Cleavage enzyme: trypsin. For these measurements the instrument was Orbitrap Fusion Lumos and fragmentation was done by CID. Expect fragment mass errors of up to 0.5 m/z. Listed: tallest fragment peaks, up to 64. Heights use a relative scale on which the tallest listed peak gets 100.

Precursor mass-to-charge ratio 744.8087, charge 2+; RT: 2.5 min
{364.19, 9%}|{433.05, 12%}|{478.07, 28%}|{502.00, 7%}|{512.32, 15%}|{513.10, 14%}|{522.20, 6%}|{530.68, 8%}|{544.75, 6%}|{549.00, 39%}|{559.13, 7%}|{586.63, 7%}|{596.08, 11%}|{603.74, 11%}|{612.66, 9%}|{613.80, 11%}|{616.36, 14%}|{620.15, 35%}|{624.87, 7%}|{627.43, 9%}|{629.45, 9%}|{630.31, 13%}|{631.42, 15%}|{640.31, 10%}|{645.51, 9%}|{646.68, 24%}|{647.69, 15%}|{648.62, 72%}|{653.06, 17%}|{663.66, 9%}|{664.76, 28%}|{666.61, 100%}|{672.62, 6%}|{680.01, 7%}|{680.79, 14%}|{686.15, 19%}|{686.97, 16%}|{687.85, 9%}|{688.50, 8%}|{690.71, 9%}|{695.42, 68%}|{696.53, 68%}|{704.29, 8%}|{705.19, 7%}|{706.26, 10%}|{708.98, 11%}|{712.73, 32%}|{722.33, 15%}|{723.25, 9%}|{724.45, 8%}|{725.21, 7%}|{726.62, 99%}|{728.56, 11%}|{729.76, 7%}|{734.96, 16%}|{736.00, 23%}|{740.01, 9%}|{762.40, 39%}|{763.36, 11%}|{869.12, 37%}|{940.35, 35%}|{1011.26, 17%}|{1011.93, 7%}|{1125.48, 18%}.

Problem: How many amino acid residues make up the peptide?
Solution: Residues: 14.

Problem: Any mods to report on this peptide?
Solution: Yes, report cyclisation to pyroglutamate on the N-terminus.

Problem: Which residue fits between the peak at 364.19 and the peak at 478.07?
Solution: The separation is 113.88, consistent with asparagine (N) at residue mass 114.04.

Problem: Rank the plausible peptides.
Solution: {"[Gln->pyro-Glu]-QDHNAAESGYNGSR": "99%"}

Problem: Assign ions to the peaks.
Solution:
mz,ion
364.19,b(3)
433.05,y(4)
478.07,b(4)
549.00,b(5)
596.08,y(5)
620.15,b(6)
653.06,y(6)
736.00,parent-H2O++
740.01,y(7)
869.12,y(8)
940.35,y(9)
1011.26,y(10)
1125.48,y(11)

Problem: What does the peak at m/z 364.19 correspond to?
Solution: That peak, m/z 364.19, is b(3): the first 3 residues (QDH), charge 1+.

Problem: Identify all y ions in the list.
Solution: y4, y5, y6, y7, y8, y9, y10 and y11.

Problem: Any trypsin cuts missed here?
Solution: It has none.

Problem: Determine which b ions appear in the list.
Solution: b3, b4, b5 and b6.